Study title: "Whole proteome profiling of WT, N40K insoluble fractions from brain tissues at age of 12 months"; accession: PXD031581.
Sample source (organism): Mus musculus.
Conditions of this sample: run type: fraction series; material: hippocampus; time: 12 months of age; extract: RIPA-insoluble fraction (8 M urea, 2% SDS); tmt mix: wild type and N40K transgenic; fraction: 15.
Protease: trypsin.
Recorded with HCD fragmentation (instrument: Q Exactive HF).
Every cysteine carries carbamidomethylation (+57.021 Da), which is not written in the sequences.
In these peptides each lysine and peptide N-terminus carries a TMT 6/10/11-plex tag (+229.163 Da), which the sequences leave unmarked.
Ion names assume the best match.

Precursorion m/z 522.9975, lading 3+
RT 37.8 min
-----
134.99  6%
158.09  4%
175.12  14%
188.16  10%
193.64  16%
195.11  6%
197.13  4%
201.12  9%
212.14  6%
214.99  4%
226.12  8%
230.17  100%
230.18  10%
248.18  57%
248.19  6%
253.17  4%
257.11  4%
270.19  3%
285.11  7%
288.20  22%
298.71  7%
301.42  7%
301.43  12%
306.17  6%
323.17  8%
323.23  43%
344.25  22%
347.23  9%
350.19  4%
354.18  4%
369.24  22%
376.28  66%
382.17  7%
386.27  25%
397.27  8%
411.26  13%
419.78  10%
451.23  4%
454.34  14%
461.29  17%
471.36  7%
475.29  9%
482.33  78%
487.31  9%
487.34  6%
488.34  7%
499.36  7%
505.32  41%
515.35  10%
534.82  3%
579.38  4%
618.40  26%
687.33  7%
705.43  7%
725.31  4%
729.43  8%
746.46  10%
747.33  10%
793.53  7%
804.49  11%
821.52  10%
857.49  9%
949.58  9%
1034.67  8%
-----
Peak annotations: y1 +K = 376.28, y2 +E = 505.32, y2++ = 253.17, y3 +I = 618.40, y4 +Q = 746.46, y7++ +PPQ = 534.82, b1 +R = 386.27, b1++ = 193.64, b2 +L = 499.36, b3++ +P = 298.71, b4++ +P = 347.23, b5 +Q = 821.52, b5++ = 411.26, b6 +Q = 949.58, b6++ = 475.29, y2-H2O = 487.31, y4-NH3 = 729.43, y5-NH3 = 857.49, b2-NH3 = 482.33, b3-NH3 = 579.38, b5-NH3 = 804.49, a2 = 471.36, a5 = 793.53, internal PP = 195.11, internal PQ = 226.12, internal PPQ = 323.17, internal PQQ = 354.18, internal PPQQ = 451.23, whole tag = 230.17
Best hit: RLPPQQIEK
Confidence: 0.99
Also possible: nothing close
Formula: C65[13C]8H125N17[15N]2O18; Calculated monoisotopic mass: 1565.9659 Da; Precursor error: +3.0 ppm; Explained intensity: 57%; Bond coverage: 8 of 8; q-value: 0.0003; Measured neutral mass: 1565.971 Da